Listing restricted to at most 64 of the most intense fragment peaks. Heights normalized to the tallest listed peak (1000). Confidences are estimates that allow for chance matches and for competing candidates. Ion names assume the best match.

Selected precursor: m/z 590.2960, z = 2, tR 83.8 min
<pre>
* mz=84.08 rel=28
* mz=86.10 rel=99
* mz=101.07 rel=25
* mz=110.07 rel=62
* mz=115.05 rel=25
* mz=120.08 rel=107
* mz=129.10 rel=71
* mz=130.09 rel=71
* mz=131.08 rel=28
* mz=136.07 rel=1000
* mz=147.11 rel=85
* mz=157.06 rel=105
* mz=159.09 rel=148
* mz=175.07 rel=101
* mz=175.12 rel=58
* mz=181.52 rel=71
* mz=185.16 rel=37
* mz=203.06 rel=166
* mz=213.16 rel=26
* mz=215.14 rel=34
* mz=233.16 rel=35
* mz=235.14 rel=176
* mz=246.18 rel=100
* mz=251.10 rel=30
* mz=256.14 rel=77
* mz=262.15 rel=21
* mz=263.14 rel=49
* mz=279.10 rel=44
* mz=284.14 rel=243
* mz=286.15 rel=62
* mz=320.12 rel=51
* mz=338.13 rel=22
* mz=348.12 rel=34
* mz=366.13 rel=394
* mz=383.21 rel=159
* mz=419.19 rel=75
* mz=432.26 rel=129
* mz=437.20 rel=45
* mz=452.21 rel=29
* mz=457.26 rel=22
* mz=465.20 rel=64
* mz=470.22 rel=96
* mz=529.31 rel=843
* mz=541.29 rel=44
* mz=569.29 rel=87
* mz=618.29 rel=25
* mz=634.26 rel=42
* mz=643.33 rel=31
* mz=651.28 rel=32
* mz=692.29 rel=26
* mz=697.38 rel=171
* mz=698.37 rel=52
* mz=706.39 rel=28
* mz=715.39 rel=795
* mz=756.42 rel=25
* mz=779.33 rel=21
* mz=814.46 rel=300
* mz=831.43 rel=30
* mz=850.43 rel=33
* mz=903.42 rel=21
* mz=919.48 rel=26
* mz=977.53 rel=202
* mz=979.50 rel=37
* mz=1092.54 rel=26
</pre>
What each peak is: 147.11 -> y1, 246.18 -> y2, 432.26 -> y3, 529.31 -> y4, 715.39 -> y5, 814.46 -> y6, 977.53 -> y7, 1092.54 -> y8, 203.06 -> b2, 366.13 -> b3, 465.20 -> b4, 651.28 -> b5, 129.10 -> y1-H2O, 130.09 -> y1-NH3, 698.37 -> y5-NH3, 348.12 -> b3-H2O, 175.07 -> a2, 338.13 -> a3, 437.20 -> a4, 235.14 -> int YV-CO, 251.10 -> int DY-CO, 256.14 -> int WP-CO, 263.14 -> int YV, 279.10 -> int DY, 284.14 -> int WP, 286.15 -> int VW, 383.21 -> int VWP, 470.22 -> int WPW, 569.29 -> int VWPW, 84.08 -> immonium K-NH3, 136.07 -> immonium Y, 159.09 -> immonium W
ID: SDYVWPWVK
Posterior probability: 0.99
Lower-ranked matches: -
Modifications: none | Elemental formula: C59H78N12O14 | Mass error: +1.2 ppm | Backbone bonds with an ion: 8 of 8 | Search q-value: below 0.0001 | Species: Toxoplasma gondii | Measured neutral mass: 1178.577 Da | Stretches of unproven order: none

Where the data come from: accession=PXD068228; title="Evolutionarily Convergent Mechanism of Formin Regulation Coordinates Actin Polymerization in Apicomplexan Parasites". The sample comes from Toxoplasma gondii ME49. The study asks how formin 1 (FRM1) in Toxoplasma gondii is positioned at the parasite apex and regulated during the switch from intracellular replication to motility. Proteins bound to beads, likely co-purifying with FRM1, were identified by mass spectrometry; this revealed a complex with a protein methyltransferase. Recorded for this sample: strain: ME49; extract: in-gel tryptic digest. Digestion of the proteins employed trypsin. MS instrument: Orbitrap Eclipse.